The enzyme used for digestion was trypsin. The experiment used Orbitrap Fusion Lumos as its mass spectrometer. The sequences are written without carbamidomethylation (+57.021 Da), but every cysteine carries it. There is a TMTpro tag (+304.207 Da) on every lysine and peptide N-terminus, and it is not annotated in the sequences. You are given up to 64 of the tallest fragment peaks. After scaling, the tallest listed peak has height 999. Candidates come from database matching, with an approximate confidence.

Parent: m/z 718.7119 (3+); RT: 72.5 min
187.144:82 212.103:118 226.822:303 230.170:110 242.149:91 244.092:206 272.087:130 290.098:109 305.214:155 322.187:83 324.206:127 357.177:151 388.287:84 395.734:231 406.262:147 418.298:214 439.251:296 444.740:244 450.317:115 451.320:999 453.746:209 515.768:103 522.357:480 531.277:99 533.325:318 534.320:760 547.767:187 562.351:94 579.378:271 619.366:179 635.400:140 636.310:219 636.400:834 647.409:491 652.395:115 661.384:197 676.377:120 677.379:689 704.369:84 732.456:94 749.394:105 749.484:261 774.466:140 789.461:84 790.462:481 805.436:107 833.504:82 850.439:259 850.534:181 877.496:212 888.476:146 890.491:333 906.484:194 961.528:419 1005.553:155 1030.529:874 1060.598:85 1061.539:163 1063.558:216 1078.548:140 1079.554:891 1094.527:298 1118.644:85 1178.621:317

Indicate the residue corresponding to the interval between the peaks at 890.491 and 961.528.
The gap is 71.037, which matches alanine (A), residue mass 71.037.

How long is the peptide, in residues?
Its length is 16 residues.

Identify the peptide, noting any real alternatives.
TQLQDAVPM[Oxidation]TLGQEFR
Match probability: 99%

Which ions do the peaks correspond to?
305.21	whole tag
322.19	y2
357.18	internal LQD
406.26	b1
515.77	y9-CH4SO(2+)
534.32	b2
547.77	y9(2+)
636.31	y5
647.41	b3
749.39	y6
850.44	y7
890.49	b5
961.53	b6
1030.53	y9-CH4SO
1060.60	b7
1094.53	y9
Likely interfering peptide: SLEGNTVLQDTLQK/3 at m/z 718.75, with y1 451.32, y2 579.38, b5 805.44, b6 906.48, b7 1005.55, b8 1118.64